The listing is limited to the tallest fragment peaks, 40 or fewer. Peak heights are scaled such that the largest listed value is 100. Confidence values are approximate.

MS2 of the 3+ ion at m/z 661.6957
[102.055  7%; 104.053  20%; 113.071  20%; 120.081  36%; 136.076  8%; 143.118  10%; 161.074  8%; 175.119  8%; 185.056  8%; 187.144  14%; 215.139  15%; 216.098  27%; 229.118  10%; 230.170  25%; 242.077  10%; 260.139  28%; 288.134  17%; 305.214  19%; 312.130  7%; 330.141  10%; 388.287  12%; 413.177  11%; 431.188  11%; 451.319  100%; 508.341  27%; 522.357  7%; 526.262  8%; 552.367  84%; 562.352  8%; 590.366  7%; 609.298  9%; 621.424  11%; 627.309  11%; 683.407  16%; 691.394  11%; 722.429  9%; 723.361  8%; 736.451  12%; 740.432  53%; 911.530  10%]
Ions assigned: [(104.053, "imm(M)"), (187.144, "internal TL-CO"), (215.139, "internal TL"), (216.098, "b2"), (229.118, "internal ID"), (305.214, "cleaved tag"), (312.130, "b3-H2O"), (330.141, "b3"), (413.177, "b4-H2O"), (431.188, "b4"), (451.319, "y1"), (526.262, "b5-H2O"), (552.367, "y2"), (627.309, "b6-H2O"), (683.407, "y3"), (740.432, "y4")]
Proposed sequence: TNNTLTIIDSGIGMTK[TMTpro] - 0.90
Calculated mass: 1982.0679 Da | Error: -1.3 ppm | Bonds covered: 7 of 15 | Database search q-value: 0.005 | Observed mass: 1982.065 Da | Residues whose order the peaks leave open: T1-N2, L5-I12

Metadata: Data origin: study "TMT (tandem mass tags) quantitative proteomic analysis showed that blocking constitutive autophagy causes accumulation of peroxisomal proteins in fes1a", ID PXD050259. Sampled organism(s): Arabidopsis thaliana. The study asks how autophagy contributes to acquired thermotolerance in Arabidopsis lacking the HSP70 co-chaperone FES1a. atg7 and atg7 fes1a seedlings were heat-acclimated, exposed to lethal heat stress and allowed to recover for 24 h, with unstressed seedlings as controls, in three biological replicates. Proteomes were compared by TMT quantitative proteomics. Conditions of this sample: material: seedlings; medium: MS solid medium. The digestion used trypsin. Fragmentation: HCD; instrument: Q Exactive HF.